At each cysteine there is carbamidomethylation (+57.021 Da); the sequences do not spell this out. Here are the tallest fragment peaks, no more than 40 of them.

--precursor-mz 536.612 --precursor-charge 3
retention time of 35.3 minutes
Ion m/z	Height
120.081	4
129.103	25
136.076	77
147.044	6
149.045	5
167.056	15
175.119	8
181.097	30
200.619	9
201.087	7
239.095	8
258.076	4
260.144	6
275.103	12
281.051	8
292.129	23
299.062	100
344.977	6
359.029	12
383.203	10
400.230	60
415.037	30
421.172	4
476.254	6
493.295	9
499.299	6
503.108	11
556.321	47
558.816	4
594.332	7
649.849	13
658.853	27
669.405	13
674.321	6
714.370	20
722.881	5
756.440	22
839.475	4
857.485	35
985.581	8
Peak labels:
  175.119 y1 +R
  400.230 y3 +PQ
  200.619 y3^2
  499.299 y4 +V
  556.321 y5 +G
  669.405 y6 +L
  756.440 y7 +S
  857.485 y8 +T
  985.581 y9 +K
  493.295 y9^2
  558.816 y10^2 +M
  594.332 y11^2 +A
  658.853 y12^2 +E
  722.881 y13^2 +Q
  292.129 b2 +YQ
  421.172 b3 +E
  383.203 y3-17
  839.475 y8-18
  649.849 y12-18^2
  714.370 y13-17^2
  275.103 b2-17
  201.087 int EA
  260.144 int MK
  136.076 immonium Y
Sequence: YQEAMKTSLGVPQR
Match probability: 99%
Runners-up: nothing close
Formula: C69H114N20O22S | Calculated monoisotopic mass: 1606.8137 Da | Neutral mass: 1606.814 Da

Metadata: Sample source (organism): Homo sapiens. Fragmentation was done with HCD.